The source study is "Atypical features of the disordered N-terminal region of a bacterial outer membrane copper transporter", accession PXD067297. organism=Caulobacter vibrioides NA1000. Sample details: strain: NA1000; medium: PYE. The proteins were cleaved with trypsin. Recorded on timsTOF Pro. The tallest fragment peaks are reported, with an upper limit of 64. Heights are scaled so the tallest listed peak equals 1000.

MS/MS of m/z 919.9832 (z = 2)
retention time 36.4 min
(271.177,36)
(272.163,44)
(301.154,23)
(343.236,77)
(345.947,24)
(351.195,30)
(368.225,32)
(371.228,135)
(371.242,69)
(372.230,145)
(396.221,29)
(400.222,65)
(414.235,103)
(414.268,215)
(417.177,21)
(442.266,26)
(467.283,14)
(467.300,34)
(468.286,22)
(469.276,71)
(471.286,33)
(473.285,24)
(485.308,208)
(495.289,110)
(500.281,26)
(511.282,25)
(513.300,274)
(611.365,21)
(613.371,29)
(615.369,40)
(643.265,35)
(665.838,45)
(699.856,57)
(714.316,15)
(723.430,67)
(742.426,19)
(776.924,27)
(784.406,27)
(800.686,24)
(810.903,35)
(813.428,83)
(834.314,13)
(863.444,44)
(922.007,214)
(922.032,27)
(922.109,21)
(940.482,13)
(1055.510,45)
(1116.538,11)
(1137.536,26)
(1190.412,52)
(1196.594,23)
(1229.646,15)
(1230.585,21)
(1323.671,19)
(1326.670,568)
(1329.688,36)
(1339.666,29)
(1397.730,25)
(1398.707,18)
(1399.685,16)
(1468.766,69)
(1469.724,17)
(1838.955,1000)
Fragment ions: 372.230 y(3), 500.281 y(4), 613.371 y(5), 1116.538 y(10), 1326.670 y(12), 1397.730 y(13), 1468.766 y(14), 784.406 y(15)++, 863.444 y(17)++, 272.163 b(3), 371.228 b(4), 442.266 b(5), 513.300 b(6), 723.430 b(8), 1339.666 b(14), 495.289 b(6)-H2O, 1137.536 b(12)-H2O, 343.236 a(4), 414.268 a(5), 485.308 a(6), 1838.955 parent
Possible sequences: {"LTGVAAPIN(-nh3)DYGAIQQPK": "70%"}
Precursor neutral mass: 1837.952 Da